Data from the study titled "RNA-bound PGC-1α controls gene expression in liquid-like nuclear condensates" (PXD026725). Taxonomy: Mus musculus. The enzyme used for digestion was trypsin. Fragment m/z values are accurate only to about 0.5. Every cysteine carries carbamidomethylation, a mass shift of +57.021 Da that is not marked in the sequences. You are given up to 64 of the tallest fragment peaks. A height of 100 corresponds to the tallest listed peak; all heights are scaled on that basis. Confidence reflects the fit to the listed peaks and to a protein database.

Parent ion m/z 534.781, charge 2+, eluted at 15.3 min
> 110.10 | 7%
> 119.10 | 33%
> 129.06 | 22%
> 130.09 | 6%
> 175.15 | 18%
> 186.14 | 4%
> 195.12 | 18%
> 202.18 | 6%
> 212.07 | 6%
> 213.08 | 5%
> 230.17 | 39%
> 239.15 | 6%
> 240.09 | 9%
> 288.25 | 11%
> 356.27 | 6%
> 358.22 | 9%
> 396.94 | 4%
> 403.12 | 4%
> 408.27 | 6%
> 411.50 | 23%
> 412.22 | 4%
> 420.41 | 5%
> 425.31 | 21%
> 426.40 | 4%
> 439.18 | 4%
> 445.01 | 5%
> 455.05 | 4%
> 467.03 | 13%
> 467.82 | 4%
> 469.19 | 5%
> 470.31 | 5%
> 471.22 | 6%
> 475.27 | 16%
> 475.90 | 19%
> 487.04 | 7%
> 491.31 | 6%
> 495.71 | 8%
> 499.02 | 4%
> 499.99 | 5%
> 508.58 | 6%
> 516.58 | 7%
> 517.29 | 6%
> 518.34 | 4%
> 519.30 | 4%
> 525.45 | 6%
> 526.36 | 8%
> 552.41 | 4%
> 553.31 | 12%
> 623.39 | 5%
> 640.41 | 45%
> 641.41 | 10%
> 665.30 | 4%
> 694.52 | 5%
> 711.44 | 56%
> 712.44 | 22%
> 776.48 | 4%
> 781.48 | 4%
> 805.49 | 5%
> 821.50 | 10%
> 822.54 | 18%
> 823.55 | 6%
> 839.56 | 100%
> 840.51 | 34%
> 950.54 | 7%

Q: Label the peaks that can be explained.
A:
- 175.15: y1
- 288.25: y2
- 425.31: y3
- 553.31: y4
- 640.41: y5
- 711.44: y6
- 356.27: y6^2+
- 839.56: y7
- 420.41: y7^2+
- 230.17: b2
- 358.22: b3
- 781.48: b7
- 408.27: y3-17
- 623.39: y5-17
- 821.50: y7-18
- 822.54: y7-17
- 411.50: y7-18^2+
- 950.54: y8-17
- 475.27: y8-18^2+
- 212.07: b2-18
- 412.22: b4-17
- 202.18: a2
- 110.10: imm. H
- 426.40: y3 13C
- 641.41: y5 13C
- 712.44: y6 13C
- 823.55: y7-17 13C
- 840.51: y7 13C

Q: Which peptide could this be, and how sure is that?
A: TQQASQHIR (almost certain)

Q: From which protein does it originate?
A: La-related protein 7 (Larp7, Q05CL8), residues 557 to 565.

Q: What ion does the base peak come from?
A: The peak at m/z 839.56 comes from y7, that is, the last 7 residues (QASQHIR), charge 1+.

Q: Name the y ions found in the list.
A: y1, y2, y3, y4, y5, y6 and y7.